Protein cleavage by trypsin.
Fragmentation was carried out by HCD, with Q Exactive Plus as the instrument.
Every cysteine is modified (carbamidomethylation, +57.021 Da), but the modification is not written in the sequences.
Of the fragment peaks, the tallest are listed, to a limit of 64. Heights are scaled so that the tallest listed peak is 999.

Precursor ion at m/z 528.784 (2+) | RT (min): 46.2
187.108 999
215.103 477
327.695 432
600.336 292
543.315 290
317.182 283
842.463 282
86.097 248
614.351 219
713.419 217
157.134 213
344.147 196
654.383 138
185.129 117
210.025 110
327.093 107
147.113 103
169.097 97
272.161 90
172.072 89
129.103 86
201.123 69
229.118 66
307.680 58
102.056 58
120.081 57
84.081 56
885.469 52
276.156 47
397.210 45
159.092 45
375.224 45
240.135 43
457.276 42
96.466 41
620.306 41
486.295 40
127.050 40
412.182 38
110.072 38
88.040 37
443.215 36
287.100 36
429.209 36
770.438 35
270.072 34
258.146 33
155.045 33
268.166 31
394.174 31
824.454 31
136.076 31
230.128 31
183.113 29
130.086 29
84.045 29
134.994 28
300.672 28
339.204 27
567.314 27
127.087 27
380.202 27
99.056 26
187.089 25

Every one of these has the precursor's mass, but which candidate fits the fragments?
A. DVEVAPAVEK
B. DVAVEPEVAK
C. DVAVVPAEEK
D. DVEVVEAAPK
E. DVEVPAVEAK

Choice A, DVEVAPAVEK. Matching b and y ions: 12 for A, 5 for B, 4 for C, 9 for D and 8 for E.

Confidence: firm, 99%
Ions assigned:
84.045 → E-18 immonium
84.081 → K-17 immonium
88.040 → a1
102.056 → E immonium
129.103 → y1-18
130.086 → y1-17
147.113 → y1
169.097 → AP internal
187.108 → a2
201.123 → VE-28 internal
215.103 → b2
229.118 → VE internal
240.135 → APA internal
258.146 → y2-18
268.166 → VAP internal
272.161 → y5^2+
276.156 → y2
307.680 → y6^2+
339.204 → VAPA internal
344.147 → b3
375.224 → y3
397.210 → EVAP internal
443.215 → b4
543.315 → y5
614.351 → y6
713.419 → y7
824.454 → y8-18
842.463 → y8